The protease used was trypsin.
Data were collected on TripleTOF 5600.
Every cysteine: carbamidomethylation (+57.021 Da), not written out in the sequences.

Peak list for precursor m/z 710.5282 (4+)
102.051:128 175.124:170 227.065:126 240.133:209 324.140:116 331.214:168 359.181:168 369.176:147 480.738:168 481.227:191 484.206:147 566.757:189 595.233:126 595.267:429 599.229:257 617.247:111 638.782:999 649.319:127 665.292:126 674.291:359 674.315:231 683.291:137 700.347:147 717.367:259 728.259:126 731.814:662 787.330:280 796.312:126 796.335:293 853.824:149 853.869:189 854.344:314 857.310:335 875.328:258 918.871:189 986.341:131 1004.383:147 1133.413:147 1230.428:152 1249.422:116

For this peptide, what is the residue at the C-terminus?
R, that is, arginine.

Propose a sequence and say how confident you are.
EKEDDEEEEDEDASGGDQDQEERR (99%)

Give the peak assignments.
717.367 -> y5 | 359.181 -> y5^2+ | 566.757 -> y9^2+ | 595.267 -> y10^2+ | 638.782 -> y11^2+ | 674.291 -> y12^2+ | 731.814 -> y13^2+ | 796.335 -> y14^2+ | 617.247 -> b5 | 875.328 -> b7 | 1004.383 -> b8 | 1133.413 -> b9 | 700.347 -> y5-NH3 | 665.292 -> y12-H2O^2+ | 787.330 -> y14-H2O^2+ | 240.133 -> b2-H2O | 369.176 -> b3-H2O | 484.206 -> b4-H2O | 599.229 -> b5-H2O | 857.310 -> b7-H2O | 1230.428 -> b10-H2O

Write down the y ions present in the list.
y5, y9, y10, y11, y12, y13 and y14.

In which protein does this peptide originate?
Double-strand-break repair protein rad21 homolog (RAD21, O60216), residues 532 to 555.